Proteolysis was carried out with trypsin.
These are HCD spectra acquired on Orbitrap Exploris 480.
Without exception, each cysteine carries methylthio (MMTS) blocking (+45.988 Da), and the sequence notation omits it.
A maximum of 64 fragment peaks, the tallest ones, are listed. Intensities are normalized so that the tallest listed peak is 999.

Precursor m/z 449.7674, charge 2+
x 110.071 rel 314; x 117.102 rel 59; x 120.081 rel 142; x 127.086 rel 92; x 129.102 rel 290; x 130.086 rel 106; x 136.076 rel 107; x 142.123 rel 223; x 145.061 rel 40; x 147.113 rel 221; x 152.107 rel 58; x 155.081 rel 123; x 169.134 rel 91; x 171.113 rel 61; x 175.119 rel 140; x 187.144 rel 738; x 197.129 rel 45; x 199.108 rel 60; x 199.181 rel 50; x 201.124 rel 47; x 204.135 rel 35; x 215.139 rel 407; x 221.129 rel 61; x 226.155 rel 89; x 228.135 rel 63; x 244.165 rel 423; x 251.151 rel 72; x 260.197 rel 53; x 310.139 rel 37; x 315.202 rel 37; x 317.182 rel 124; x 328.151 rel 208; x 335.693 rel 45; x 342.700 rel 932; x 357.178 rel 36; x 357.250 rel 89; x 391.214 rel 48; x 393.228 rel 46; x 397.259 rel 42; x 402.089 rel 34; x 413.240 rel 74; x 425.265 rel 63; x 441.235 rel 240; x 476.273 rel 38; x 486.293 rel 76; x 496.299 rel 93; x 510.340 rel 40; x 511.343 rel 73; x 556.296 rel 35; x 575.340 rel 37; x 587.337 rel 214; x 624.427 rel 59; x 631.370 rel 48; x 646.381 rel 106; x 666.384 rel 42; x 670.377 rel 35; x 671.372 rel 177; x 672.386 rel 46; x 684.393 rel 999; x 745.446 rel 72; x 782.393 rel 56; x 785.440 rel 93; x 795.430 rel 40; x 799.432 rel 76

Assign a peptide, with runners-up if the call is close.
- ITPTELPK, probability 0.99

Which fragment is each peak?
| m/z | ion |
|---|---|
| 129.102 | y1-18 |
| 130.086 | y1-17 |
| 147.113 | y1 |
| 171.113 | int TP-28 |
| 187.144 | a2 |
| 197.129 | b2-18 |
| 199.108 | int TP |
| 215.139 | b2 |
| 226.155 | y2-18 |
| 244.165 | y2 |
| 310.139 | int PTE-18 |
| 328.151 | int PTE |
| 342.700 | y6(2+) |
| 357.250 | y3 |
| 393.228 | y7(2+) |
| 413.240 | b4 |
| 441.235 | int PTEL |
| 486.293 | y4 |
| 587.337 | y5 |
| 666.384 | y6-18 |
| 684.393 | y6 |
| 785.440 | y7 |

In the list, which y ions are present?
y1, y2, y3, y4, y5, y6 and y7.

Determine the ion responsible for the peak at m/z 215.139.
The peak at m/z 215.139 is assigned to b2, which represents the first 2 residues (IT), charge 1+.

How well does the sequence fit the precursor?
The calculated m/z comes out at 449.7658, for an error of +3.5 ppm.